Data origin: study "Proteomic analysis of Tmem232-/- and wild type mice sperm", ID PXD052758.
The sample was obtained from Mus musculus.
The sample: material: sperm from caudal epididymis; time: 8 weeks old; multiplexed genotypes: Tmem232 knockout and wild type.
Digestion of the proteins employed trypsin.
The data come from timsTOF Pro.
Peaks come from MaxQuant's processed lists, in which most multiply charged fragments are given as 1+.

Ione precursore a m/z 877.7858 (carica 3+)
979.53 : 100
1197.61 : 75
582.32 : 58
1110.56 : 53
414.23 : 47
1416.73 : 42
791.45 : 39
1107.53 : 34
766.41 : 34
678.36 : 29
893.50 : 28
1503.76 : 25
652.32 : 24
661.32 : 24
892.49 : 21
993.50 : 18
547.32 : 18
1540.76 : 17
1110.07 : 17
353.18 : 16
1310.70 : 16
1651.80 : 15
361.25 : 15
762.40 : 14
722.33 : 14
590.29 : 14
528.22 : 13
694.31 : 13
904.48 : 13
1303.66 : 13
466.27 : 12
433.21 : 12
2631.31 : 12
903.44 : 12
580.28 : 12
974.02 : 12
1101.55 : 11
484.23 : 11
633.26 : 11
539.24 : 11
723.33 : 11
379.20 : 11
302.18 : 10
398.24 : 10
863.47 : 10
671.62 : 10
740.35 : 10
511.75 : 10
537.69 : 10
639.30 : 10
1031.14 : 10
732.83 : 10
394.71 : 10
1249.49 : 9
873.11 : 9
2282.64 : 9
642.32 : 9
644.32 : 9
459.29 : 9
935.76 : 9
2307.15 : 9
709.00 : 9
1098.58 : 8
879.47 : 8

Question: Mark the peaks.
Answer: 414.23 (b4), 547.32 (y4), 582.32 (b6), 590.29 (y10-18^2), 639.30 (int. PSPEDL), 678.36 (y5), 766.41 (b8), 791.45 (y6), 863.47 (b9), 892.49 (y7), 979.53 (y8), 1107.53 (b11), 1110.56 (y9), 1197.61 (y10), 1303.66 (b13-18), 1310.70 (y11), 1416.73 (b14-18), 1503.76 (b15-18)

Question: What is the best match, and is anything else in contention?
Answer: LTAQPAPSPEDLTLSMSTIMWLTK 0.99

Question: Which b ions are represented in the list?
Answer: b4, b6, b8, b9 and b11.